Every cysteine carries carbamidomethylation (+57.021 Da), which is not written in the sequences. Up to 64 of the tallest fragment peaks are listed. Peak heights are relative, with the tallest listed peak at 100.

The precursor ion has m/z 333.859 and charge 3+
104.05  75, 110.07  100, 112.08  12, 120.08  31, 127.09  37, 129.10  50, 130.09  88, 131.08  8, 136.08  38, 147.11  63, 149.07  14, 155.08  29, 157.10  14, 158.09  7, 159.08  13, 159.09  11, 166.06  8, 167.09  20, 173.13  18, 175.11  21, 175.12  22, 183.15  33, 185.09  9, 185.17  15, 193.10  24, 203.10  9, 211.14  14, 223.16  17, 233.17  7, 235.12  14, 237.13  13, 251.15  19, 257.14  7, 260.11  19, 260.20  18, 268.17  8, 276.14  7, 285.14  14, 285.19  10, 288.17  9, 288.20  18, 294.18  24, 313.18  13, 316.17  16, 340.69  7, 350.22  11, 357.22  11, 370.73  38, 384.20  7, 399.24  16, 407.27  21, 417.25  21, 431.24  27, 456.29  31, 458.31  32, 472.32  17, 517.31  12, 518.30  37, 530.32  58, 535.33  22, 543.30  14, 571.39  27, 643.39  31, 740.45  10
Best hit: TTGPLVHFK
Estimated confidence: 99%
Competing matches: none found
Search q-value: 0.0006; Protein: Mediator of RNA polymerase II transcription subunit 16 (MED16, A0A8V1A4D8); Residues: 470-478; Taxon: Gallus gallus; Observed mass: 998.555 Da
Labelled peaks: 147.11 (y1) | 294.18 (y2) | 431.24 (y3) | 643.39 (y5) | 740.45 (y6) | 370.73 (y6++) | 399.24 (y7++) | 203.10 (b2) | 129.10 (y1-H2O) | 130.09 (y1-NH3) | 185.09 (b2-H2O) | 175.11 (a2) | 268.17 (int GPL) | 350.22 (int LVH) | 384.20 (int VHF) | 110.07 (imm H) | 120.08 (imm F)

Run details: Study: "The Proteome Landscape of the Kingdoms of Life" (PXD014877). Experimental condition: organism: Gallus gallus; fraction: high-pH fraction 7. Proteins were proteolysed with trypsin. Measured on Q Exactive (HCD).